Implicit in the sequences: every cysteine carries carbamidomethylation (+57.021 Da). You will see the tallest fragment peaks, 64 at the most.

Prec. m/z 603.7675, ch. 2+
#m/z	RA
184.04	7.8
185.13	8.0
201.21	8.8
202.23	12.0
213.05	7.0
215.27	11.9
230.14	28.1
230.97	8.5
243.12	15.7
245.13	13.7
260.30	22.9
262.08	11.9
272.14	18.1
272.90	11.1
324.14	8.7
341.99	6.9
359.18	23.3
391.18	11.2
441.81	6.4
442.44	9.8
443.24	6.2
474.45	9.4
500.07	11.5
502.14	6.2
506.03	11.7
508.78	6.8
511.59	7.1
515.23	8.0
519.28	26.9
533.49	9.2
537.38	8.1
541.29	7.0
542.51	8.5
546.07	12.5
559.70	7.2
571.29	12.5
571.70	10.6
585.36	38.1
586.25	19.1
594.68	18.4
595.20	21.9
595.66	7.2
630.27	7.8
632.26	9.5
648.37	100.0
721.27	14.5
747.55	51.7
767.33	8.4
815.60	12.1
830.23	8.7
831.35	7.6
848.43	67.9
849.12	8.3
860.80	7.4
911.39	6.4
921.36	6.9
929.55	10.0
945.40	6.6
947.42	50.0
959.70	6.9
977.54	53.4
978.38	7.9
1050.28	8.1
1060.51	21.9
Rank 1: NDETVEQESR 99%
Modified residues: none
Molecular formula: C46H75N15O23
Calculated monoisotopic mass: 1205.5160 Da
Matched intensity: 44%
Cleavages seen: 7 of 9
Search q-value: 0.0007
Stretches of unproven order: N1-D2, S9-R10
Fragment assignments: 262.08 y2 | 391.18 y3 | 519.28 y4 | 648.37 y5 | 747.55 y6 | 848.43 y7 | 977.54 y8 | 230.14 b2 | 359.18 b3 | 945.40 b8 | 630.27 y5-H2O | 213.05 b2-NH3 | 541.29 b5-H2O | 202.23 a2 | 594.68 precursor-H2O++ | 978.38 y8 isotope

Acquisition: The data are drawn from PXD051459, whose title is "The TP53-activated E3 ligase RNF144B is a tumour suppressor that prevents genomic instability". Sample organism: Mus musculus. The sample: material: oncogene-expressing (E1A, HRas G12V) mouse embryonic fibroblasts; genotype: control shRNA (Renilla); medium: DMEM with 10% FBS. Enzyme: trypsin. Fragmentation: HCD; instrument: Orbitrap Eclipse. Fragment m/z values are accurate only to about 0.5.